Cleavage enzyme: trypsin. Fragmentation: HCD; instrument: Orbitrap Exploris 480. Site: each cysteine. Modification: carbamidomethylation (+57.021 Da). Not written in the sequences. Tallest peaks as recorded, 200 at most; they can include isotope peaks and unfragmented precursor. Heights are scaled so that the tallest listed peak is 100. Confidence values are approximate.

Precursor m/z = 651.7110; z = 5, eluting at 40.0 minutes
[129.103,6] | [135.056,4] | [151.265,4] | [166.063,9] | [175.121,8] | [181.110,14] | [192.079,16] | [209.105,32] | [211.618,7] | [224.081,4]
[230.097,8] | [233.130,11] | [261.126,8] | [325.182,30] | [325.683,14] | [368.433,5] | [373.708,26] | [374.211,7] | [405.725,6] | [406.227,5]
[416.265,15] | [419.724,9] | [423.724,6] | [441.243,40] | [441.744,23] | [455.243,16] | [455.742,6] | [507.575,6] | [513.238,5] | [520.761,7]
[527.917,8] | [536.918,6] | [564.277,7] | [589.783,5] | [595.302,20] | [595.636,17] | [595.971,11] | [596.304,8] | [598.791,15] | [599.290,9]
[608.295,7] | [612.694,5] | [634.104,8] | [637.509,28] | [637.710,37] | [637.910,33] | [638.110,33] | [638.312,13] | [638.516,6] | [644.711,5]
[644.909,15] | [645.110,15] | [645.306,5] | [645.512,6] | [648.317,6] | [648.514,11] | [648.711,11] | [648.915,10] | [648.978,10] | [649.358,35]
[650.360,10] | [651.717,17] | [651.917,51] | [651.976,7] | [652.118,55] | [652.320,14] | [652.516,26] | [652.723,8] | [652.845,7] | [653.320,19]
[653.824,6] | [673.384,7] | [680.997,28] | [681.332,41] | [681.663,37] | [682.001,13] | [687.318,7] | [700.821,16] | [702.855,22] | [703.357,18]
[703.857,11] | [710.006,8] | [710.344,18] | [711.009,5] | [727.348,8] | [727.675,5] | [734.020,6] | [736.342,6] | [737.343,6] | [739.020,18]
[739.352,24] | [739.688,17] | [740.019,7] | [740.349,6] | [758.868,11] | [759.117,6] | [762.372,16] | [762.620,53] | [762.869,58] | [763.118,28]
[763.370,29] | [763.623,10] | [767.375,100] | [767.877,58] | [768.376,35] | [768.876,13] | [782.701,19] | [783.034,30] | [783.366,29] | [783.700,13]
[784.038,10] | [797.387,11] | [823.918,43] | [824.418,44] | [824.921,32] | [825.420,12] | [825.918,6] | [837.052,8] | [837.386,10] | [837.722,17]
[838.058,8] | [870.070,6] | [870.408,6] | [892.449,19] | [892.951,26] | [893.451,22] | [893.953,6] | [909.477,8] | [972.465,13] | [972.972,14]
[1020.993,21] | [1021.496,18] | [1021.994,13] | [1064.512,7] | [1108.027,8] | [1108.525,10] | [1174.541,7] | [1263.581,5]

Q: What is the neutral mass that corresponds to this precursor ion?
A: 3253.519 Da, the result of (m/z minus 1.00728) times 5.

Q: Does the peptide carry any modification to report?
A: The answer is no.

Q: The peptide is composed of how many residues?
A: It has 28 residues.

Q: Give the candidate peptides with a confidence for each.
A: AHGRINPYMSSPCHIEVCLSEREDAVAR (confidence 99%)

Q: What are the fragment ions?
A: y13^2 767.375; y13^2 iso1 767.877; precursor^5 iso2 652.118; precursor^5 iso1 651.917; y14^2 iso1 824.418; y14^2 823.918; y17^3 iso1 681.332; y17^3 iso2 681.663; y27^5 iso1 637.710; b6 649.358; y13^2 iso2 768.376; y27^5 iso3 638.110; y27^5 iso2 637.910; y14^2 iso2 824.921; b2 209.105; b6^2 325.182; y20^3 iso1 783.034; y20^3 iso2 783.366; y27^5 637.509; y17^3 680.997; b7^2 373.708; y15^2 iso1 892.951; y19^3 iso1 739.352; y15^2 iso2 893.451; y12^2 702.855; y17^2 1020.993; y15^3 595.302; y15^2 892.449; y11^2 653.320; y20^3 782.701; y18^3 iso1 710.344; y12^2 iso1 703.357; y19^3 739.020; y17^2 iso1 1021.496; y19^3 iso2 739.688; y15^3 iso1 595.636; precursor^5 651.717; y21^3 iso2 837.722; b8^2 455.243; y4 416.265; b11-18^2 598.791; precursor^5 iso3 652.320; a2 181.110; b6^2 iso1 325.683; y16^2 iso1 972.972; y20^3 iso3 783.700; y17^3 iso3 682.001; y17^2 iso2 1021.994; y16^2 972.465; y13^2 iso3 768.876; y14^2 iso3 825.420; precursor-17^5 iso1 648.514; y12^2 iso2 703.857; y13-17^2 758.868; y15^3 iso2 595.971; int. PY-28 233.130; precursor-17^5 iso2 648.711; b6 iso1 650.360; y21^3 iso1 837.386; precursor-17^5 iso3 648.915; y19^2 iso1 1108.525; b11-18^2 iso1 599.290; y21^3 837.052; y19^2 1108.027; y18^3 710.006; b8 909.477; y21^3 iso3 838.058; y1 175.121; y15^3 iso3 596.304; int. PY 261.126; y19^3 iso3 740.019; b10^2 564.277; b7^2 iso1 374.211; b4^2 211.618; b9^2 520.761; y18^2 1064.512; y15^2 iso3 893.953; precursor-17^5 648.317; b13^2 736.342; b8^2 iso1 455.742; b14^3 536.918; y11^2 iso1 653.824